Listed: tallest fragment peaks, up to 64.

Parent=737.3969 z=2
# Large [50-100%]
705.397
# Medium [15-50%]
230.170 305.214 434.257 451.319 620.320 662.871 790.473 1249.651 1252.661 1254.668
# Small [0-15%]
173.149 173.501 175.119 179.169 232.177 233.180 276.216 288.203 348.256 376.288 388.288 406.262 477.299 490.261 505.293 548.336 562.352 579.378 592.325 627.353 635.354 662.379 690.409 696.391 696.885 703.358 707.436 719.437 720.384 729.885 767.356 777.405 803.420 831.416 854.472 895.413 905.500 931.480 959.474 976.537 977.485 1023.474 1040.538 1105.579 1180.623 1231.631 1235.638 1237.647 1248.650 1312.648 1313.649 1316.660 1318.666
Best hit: [+304.2071]-EADM[+15.9949]QQK[+304.2071]
Estimated confidence: high, 99%
Competing matches: none close
Modified residues: a TMTpro tag on the N-terminus, oxidation on M4 and a TMTpro tag on K7; Chemical formula: C49[13C]14H106N12[15N]4O21S; Precursor mass error: +0.2 ppm; Share of listed intensity explained: 57%; Residues the ladder does not order: none
Ion assignments: 305.214 (tag ion) | 406.262 (a1) | 434.257 (b1) | 451.319 (y1) | 477.299 (a2) | 505.293 (b2) | 562.352 (y2-NH3) | 579.378 (y2) | 592.325 (a3) | 620.320 (b3) | 690.409 (y3-NH3) | 703.358 (b4-CH4SO) | 705.397 (prec-CH4SO++) | 707.436 (y3) | 767.356 (b4) | 790.473 (y4-CH4SO) | 831.416 (b5-CH4SO) | 854.472 (y4) | 895.413 (b5) | 905.500 (y5-CH4SO) | 959.474 (b6-CH4SO) | 976.537 (y6-CH4SO) | 1023.474 (b6) | 1040.538 (y6)

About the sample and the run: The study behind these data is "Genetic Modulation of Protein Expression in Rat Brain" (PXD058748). The material is from Rattus norvegicus. The sample: material: whole brain. Proteins were digested with trypsin. The measurements used Orbitrap Fusion as the mass spectrometer and HCD for fragmentation.